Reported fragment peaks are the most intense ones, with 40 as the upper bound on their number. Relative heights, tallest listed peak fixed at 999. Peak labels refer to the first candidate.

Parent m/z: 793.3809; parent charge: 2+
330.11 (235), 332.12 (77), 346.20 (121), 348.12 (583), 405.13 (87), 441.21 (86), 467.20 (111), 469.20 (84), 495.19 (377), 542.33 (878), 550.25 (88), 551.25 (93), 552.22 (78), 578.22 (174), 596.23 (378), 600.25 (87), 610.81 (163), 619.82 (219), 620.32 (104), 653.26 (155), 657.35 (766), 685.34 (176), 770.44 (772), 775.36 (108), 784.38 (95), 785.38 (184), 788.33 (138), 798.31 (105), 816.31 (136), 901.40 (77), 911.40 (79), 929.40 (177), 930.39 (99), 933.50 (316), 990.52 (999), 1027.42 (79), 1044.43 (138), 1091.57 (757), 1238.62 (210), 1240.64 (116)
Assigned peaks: y3 +QAK 346.20, y5 +PV 542.33, y6 +D 657.35, y7 +L 770.44, y8 +Y 933.50, y9 +G 990.52, y10 +T 1091.57, y11²⁺ +F 619.82, y12²⁺ +M 685.34, b3 +DTM 348.12, b4 +F 495.19, b5 +T 596.23, b6 +G 653.26, b8 +YL 929.40, b9 +D 1044.43, y11-H2O²⁺ 610.81, b3-H2O 330.11, b5-H2O 578.22, b7-H2O 798.31, b8-H2O 911.40, a4 467.20
Proposed sequence: DTMFTGYLDPVQAK
Conf.: 99%
Modifications: none
Elemental formula: C71H108N16O23S
Precursor error: -1.4 ppm
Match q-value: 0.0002
Protein's organism: Mycobacterium phage
Order taken from the database: D1-T2, P10-V11, Q12-K14

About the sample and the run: The sample was prepared from Mycobacterium phage Bxb1. Recorded for this sample: material: purified phage particles; extract: SDS lysate, S-trap tryptic digest. Enzyme: trypsin. Data acquired on timsTOF Pro 2.